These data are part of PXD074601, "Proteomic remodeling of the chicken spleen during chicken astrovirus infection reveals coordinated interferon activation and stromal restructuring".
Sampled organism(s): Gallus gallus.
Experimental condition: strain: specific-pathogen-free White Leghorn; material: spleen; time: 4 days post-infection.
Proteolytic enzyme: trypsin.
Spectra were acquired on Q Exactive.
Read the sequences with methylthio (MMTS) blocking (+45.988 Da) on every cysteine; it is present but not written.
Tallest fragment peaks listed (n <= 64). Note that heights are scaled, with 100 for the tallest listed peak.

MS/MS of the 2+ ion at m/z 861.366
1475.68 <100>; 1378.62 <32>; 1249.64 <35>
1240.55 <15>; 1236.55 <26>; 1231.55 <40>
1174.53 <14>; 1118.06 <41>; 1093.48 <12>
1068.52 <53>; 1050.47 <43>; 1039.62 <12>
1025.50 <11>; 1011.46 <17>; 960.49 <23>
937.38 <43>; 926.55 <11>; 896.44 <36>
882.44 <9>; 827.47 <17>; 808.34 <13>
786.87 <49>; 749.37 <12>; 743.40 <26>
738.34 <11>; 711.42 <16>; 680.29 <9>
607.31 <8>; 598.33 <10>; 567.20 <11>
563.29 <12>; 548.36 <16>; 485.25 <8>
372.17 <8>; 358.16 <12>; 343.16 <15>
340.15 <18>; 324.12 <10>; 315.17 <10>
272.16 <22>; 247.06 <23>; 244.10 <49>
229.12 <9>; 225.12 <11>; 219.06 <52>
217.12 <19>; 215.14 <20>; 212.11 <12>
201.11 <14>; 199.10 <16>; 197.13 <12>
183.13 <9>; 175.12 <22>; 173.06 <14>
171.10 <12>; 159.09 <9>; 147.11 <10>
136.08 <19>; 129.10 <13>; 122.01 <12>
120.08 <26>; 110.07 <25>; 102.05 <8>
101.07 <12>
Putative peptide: CPPFGYDFWYQPR
Reliability: confident
Close rivals: nothing close
Modified residues: only the fixed ones | Formula: C83H104N18O19S2 | Bond coverage: 10 of 12 | From protein: Methanethiol oxidase (SELENBP1, A0A8V1ABZ5) | Position in protein: 165-177 | Organism: Gallus gallus | Stretches of unproven order: Y10-P12
Labelled peaks: imm. Q (101.07); imm. F (120.08); a1 (122.01); imm. Y (136.08); imm. W (159.09); y1 (175.12); a2 (219.06); b2 (247.06); y4 (563.29); y11^2+ (738.34); y5 (749.37); y12^2+ (786.87); y6 (896.44); y7 (1011.46); y8 (1174.53); y9 (1231.55); y10 (1378.62); y11 (1475.68)